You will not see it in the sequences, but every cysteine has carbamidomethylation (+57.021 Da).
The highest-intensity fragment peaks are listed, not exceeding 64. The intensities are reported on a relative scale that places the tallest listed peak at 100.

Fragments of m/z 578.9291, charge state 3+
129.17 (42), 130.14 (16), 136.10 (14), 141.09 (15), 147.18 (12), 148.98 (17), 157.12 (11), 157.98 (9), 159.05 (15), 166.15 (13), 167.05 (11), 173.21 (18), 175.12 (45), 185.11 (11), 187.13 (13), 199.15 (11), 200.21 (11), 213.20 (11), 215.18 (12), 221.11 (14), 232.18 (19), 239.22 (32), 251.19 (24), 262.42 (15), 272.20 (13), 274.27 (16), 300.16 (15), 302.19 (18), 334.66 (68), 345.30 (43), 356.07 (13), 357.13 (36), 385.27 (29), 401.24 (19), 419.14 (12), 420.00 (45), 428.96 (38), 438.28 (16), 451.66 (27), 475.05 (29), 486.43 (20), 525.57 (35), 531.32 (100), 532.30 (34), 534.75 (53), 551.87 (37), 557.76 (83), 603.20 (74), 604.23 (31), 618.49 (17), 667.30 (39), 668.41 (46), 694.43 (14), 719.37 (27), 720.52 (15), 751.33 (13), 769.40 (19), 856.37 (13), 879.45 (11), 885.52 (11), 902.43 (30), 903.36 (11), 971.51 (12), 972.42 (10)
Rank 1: [Gln->pyro-Glu]-QM[Oxidation]RHDPSDTHWLGR (secure, 99%)
Modifications: cyclisation to pyroglutamate on the N-terminus and oxidation on M2; Precursor error: -2.2 ppm; Intensity explained: 34%; Protein match: Transketolase (tkt, A0QWY0); Protein positions: 63-76; Species: Mycolicibacterium smegmatis; Stretches of unproven order: Q1-D5, S7-D8
Peak labels:
531.32 → y4
603.20 → b10++
668.41 → y5
175.12 → y1
345.30 → y3
667.30 → b5
532.30 → y4 isotope
385.27 → y6++
486.43 → y8++
232.18 → y2
769.40 → y6
173.21 → y3++
159.05 → Imm-W
215.18 → y2-NH3
971.51 → y8
157.12 → y1-H2O
972.42 → y8 isotope

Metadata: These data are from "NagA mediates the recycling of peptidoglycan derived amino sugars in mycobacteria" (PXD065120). Sampled organism(s): Mycolicibacterium smegmatis. Sample details: material: whole cells; medium: Middlebrook 7H9; time: mid-exponential phase (OD600 0.8); genotype: wild type. enzyme=trypsin. Instrument | Orbitrap Fusion. Expect fragment mass errors of up to 0.5 m/z.